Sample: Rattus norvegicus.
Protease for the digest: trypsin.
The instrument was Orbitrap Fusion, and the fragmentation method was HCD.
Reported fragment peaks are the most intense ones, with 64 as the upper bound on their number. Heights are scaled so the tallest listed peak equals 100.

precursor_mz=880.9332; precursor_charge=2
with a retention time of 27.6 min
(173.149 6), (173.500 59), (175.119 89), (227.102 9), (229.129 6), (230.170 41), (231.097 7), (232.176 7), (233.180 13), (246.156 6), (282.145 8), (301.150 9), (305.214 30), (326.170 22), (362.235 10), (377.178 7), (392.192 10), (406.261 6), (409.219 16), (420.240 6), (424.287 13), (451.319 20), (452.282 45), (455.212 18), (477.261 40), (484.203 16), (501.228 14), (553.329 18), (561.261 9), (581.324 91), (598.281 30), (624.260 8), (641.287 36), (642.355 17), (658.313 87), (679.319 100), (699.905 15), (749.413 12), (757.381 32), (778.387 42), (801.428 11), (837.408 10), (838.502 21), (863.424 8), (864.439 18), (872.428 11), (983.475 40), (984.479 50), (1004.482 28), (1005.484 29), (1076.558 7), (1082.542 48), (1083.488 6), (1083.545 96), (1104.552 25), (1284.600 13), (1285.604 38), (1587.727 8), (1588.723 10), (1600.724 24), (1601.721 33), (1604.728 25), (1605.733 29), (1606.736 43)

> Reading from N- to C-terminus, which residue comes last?
That is arginine (R).

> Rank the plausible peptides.
[TMTpro]-GDSDVPEVPPSSDR (very strong, 99%)

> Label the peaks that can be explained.
mz,ion
679.319,b4
175.119,y1
658.313,y6
1082.542,y10
778.387,b5
477.261,b2
983.475,y9
641.287,y6-NH3
757.381,y7
305.214,tag ion
1005.484,b7 iso1
1004.482,b7
326.170,internal VPE
484.203,internal PPSSD
1284.600,y12
362.235,b1
561.261,y5
282.145,internal PPS
377.178,y3

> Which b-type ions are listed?
b1, b2, b4, b5 and b7.

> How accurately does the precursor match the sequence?
From the calculated m/z, 880.9347, an error of -1.7 ppm follows.

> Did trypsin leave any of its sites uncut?
The peptide contains none.